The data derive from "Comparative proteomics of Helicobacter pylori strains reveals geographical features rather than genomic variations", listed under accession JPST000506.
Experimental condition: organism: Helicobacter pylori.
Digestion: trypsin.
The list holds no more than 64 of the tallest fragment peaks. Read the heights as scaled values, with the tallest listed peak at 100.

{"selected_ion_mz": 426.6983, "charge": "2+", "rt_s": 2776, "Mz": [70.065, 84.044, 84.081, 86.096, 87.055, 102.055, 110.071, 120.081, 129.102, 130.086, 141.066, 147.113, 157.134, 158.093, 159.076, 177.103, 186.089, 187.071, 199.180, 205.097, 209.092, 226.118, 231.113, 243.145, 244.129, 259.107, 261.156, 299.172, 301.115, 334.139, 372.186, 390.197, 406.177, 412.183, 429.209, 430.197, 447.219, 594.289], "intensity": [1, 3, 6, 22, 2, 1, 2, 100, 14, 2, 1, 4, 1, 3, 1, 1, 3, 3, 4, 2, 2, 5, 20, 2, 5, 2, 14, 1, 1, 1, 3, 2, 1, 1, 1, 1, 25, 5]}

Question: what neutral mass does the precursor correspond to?
Multiplying (m/z − 1.00728) by 2 gives a neutral mass of 851.382 Da.

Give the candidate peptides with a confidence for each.
[-17.0265]-QFFGENK
P(correct): 99%

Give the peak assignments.
F immonium = 120.08; y4 = 447.22; a2 = 231.11; y1-H2O = 129.10; y2 = 261.16; K-NH3 immonium = 84.08; y2-NH3 = 244.13; y5 = 594.29; y1 = 147.11; internal GE = 187.07; a1 = 84.04; y3-H2O = 372.19; internal FG = 205.10; y1-NH3 = 130.09; b2 = 259.11; N immonium = 87.06; y3 = 390.20; y2-H2O = 243.15; internal GE-CO = 159.08; y4-NH3 = 430.20; internal FGE = 334.14; y4-H2O = 429.21; internal FG-CO = 177.10; b3 = 406.18; internal GEN = 301.12; E immonium = 102.06

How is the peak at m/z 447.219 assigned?
m/z 447.219 is labelled y4, which refers to the last 4 residues (GENK), charge 1+.

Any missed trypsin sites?
None were missed.